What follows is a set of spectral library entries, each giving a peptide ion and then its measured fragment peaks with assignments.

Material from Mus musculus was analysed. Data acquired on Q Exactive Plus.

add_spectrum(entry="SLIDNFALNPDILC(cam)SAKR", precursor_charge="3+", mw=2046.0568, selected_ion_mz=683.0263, peak_list=[(1357.721, 83, "y12"), (1286.686, 158, "y11"), (1173.602, 375, "y10"), (1156.575, 61, "y10-NH3"), (1059.559, 910, "y9"), (962.506, 83, "y8"), (867.434, 77, "y15(2+)"), (847.480, 151, "y7"), (752.899, 71, "y13(2+)"), (734.396, 227, "y6"), (679.365, 136, "y12(2+)"), (643.846, 112, "y11(2+)"), (621.312, 172, "y5"), (587.305, 180, "y10(2+)"), (578.793, 55, "y10-NH3(2+)"), (561.266, 95), (544.237, 57), (530.284, 362, "y9(2+)"), (461.282, 69, "y4"), (448.181, 219, "internal-DNFA"), (446.238, 52, "internal-NFAL"), (431.154, 89), (377.144, 185, "internal-DNF"), (347.100, 49), (343.161, 94, "internal-IDN"), (333.155, 110, "internal-NFA"), (299.171, 58, "internal-ALN"), (262.118, 96, "internal-NF"), (234.123, 63, "internal-NF-CO"), (233.164, 99), (230.076, 162, "internal-DN"), (229.117, 75, "internal-ID"), (228.134, 70, "internal-LN"), (219.112, 58, "internal-FA"), (213.086, 75, "internal-PD"), (201.123, 595, "b2"), (185.128, 74, "internal-AL"), (175.118, 140, "y1"), (173.128, 999, "a2"), (157.133, 95, "internal-AL-CO")])
Assignment confidence: 99%

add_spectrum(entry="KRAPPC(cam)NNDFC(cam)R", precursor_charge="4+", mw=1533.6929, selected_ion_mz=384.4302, peak_list=[(597.243, 49, "y4"), (553.320, 146), (536.294, 81), (527.246, 76, "b9(2+)"), (518.734, 89, "b9-NH3(2+)"), (503.255, 101), (482.216, 200, "y3"), (469.734, 54, "b8(2+)"), (461.219, 58, "b8-NH3(2+)"), (431.569, 42), (425.266, 46), (412.711, 51, "b7(2+)"), (407.252, 73), (404.197, 44, "b7-NH3(2+)"), (368.951, 67), (355.692, 64, "b6(2+)"), (353.191, 48), (352.198, 52), (335.149, 386, "y2"), (318.122, 64, "y2-NH3"), (303.176, 52), (275.677, 62, "b5(2+)"), (268.650, 99), (261.679, 54), (257.981, 397), (239.971, 999), (227.150, 51, "b4(2+)"), (221.960, 43), (204.639, 61), (190.131, 42), (187.144, 164), (175.119, 230, "y1"), (147.113, 65), (133.043, 47, "immonium C(cam)"), (130.086, 59), (129.102, 325), (120.081, 416, "immonium F"), (116.016, 42), (112.087, 48, "immonium R-NH3"), (110.071, 84)])
Assignment confidence: 99%

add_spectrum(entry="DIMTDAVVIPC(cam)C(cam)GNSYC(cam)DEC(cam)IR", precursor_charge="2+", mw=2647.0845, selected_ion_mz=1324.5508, peak_list=[(2001.825, 25, "y16"), (1904.716, 22), (1902.759, 140, "y15"), (1803.687, 205, "y14"), (1690.607, 999, "y13"), (1673.582, 41, "y13-NH3"), (1599.598, 25), (1593.556, 20, "y12"), (958.489, 20, "b9"), (859.424, 20), (846.433, 32), (845.804, 43, "y13(2+)"), (845.406, 134, "b8"), (827.394, 46, "b8-H2O"), (746.337, 213, "b7"), (732.322, 27), (730.377, 19), (728.325, 55, "b7-H2O"), (718.343, 32, "a7"), (714.371, 26), (647.269, 145, "b6"), (633.251, 30), (631.313, 22), (629.252, 36), (617.297, 25), (615.311, 22), (577.277, 69, "y4"), (576.233, 29, "b5"), (558.220, 20, "b5-H2O"), (518.227, 41), (486.255, 21), (461.205, 27, "b4"), (448.233, 18, "y3"), (419.159, 25, "internal-MTDA"), (387.186, 29, "internal-TDAV"), (385.207, 18, "internal-DAVV"), (360.157, 25, "b3"), (348.121, 26, "internal-MTD"), (286.139, 19, "internal-DAV"), (229.117, 23, "b2")])
Assignment confidence: 99%

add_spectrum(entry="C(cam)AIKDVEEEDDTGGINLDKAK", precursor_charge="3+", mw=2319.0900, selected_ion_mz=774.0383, peak_list=[(1304.525, 73, "b11"), (1246.624, 78, "y12"), (1175.664, 66), (1131.599, 72, "y11"), (1074.471, 58, "b9"), (1016.574, 100, "y10"), (988.481, 85, "y18(2+)"), (945.430, 92, "b8"), (928.489, 106), (915.529, 277, "y9"), (858.501, 98, "y8"), (826.734, 70), (816.395, 168, "b7"), (815.404, 194), (768.373, 150, "p-NH3(3+)"), (768.035, 84, "p-H2O(3+)"), (765.364, 67), (753.385, 59), (688.404, 156, "y6"), (687.348, 71, "b6"), (664.877, 214), (652.766, 56, "b11(2+)"), (585.334, 111), (550.306, 151), (508.791, 91, "y10(2+)"), (488.755, 67), (461.269, 70, "y4"), (458.268, 82, "y9(2+)"), (404.031, 112), (346.244, 81, "y3"), (345.158, 120, "b3"), (242.186, 111, "internal-IK"), (232.075, 179, "b2"), (218.149, 63, "y2"), (212.019, 73), (210.025, 999), (204.080, 105, "a2"), (178.053, 181), (175.118, 73), (167.019, 355)])
Assignment confidence: 99%